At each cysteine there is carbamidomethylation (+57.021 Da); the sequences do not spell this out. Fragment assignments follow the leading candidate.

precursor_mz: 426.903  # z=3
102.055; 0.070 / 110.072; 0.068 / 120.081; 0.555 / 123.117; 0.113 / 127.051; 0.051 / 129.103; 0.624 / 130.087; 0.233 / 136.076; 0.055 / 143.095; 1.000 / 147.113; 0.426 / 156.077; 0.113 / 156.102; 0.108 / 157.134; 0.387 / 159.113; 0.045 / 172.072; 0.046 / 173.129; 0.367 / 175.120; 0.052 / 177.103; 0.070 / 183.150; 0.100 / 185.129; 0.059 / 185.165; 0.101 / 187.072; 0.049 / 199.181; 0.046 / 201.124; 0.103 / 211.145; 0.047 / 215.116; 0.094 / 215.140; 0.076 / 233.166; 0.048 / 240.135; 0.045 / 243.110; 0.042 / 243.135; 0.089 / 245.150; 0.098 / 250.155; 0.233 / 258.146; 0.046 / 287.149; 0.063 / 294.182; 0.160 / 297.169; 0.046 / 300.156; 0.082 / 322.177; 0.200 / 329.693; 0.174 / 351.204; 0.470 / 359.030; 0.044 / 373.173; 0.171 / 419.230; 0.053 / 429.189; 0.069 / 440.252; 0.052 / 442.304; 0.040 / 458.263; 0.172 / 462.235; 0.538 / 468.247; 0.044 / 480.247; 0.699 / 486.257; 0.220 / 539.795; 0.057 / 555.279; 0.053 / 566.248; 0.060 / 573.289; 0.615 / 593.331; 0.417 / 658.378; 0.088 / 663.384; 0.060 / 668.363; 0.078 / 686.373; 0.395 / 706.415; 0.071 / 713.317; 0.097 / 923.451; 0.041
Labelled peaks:
102.06,Imm-E
120.08,Imm-F
129.10,y1-H2O
130.09,y1-NH3
147.11,y1
173.13,a2
187.07,int(EG)
201.12,b2
215.14,int(LE-CO)
240.14,int(KE-H2O)
243.14,int(LE)
258.15,int(KE)
287.15,b5++
294.18,y2
297.17,y5++
300.16,int(LEG)
351.20,y3
373.17,int(KED)
440.25,b4-H2O
458.26,b4
462.24,y4-H2O
480.25,y4
486.26,int(LKED)
539.80,y9++
555.28,b5-H2O
573.29,b5
593.33,y5
658.38,a6
668.36,b6-H2O
686.37,b6
706.42,y6
Candidates, best first:
1. SLKEDILEGFK	0.75
2. SIKEDILEGFK	0.25

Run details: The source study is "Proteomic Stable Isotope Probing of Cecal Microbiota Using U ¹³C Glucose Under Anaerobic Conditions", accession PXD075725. Experimental condition: organism: mouse cecal microbiota; treatment: 100% U-13C glucose labelling; medium: deoxygenated M9 medium with 0.3 g/L sodium thioglycolate; setting: anaerobic incubation. Digestion protease: trypsin. Fragmentation was carried out by HCD, with Orbitrap Fusion Lumos as the instrument.